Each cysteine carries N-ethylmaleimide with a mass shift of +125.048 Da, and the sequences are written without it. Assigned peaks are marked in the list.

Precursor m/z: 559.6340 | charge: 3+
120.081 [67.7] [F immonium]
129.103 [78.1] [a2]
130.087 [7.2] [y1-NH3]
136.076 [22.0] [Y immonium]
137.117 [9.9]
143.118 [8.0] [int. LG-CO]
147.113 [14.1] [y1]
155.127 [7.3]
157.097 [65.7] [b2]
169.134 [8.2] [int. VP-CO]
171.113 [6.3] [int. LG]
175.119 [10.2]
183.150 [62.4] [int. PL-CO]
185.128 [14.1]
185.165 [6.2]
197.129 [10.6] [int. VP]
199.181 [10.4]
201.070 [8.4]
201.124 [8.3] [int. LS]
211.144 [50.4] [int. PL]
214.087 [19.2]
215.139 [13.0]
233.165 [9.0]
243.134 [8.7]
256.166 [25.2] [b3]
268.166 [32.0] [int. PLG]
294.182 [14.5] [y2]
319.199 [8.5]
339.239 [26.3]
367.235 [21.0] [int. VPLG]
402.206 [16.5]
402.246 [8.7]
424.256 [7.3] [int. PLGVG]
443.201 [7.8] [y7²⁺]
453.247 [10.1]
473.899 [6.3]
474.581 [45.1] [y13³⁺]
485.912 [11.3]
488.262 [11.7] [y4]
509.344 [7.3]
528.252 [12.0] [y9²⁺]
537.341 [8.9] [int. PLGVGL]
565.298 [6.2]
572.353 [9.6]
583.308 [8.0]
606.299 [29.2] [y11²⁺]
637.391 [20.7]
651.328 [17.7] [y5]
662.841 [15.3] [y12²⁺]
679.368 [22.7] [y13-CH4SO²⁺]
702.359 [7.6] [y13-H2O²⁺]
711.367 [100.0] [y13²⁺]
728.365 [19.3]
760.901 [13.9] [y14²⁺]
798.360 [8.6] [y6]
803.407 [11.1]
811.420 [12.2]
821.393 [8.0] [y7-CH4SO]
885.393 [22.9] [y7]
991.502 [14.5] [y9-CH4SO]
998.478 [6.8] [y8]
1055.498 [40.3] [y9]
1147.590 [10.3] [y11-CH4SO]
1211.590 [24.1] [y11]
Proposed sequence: GVVPLGVGLSM[Oxidation]YGHFK [confident, 99%]
PTMs: oxidation on M11
Calculated monoisotopic mass: 1675.8756 Da
Precursor mass error: +2.7 ppm
Explained intensity: 76%
Backbone bonds with an ion: 12 of 15
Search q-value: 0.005
Protein match: Ligatin (eIF2D, Q9GU72)
Protein positions: 114-129
Species: Drosophila melanogaster
Order taken from the database: G1-V2, G6-V7, G13-H14

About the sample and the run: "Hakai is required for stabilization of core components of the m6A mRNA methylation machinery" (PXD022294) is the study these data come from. Sample: Drosophila melanogaster. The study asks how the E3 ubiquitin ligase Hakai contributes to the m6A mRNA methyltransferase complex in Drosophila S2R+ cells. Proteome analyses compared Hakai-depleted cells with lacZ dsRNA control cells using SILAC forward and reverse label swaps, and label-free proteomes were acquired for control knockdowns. Recorded for this sample: strain: S2R+; material: cells; silac mix: Hakai knockdown (heavy) vs lacZ control knockdown (light), forward. Proteolysis was carried out with trypsin. Run on Q Exactive Plus, fragmented with HCD.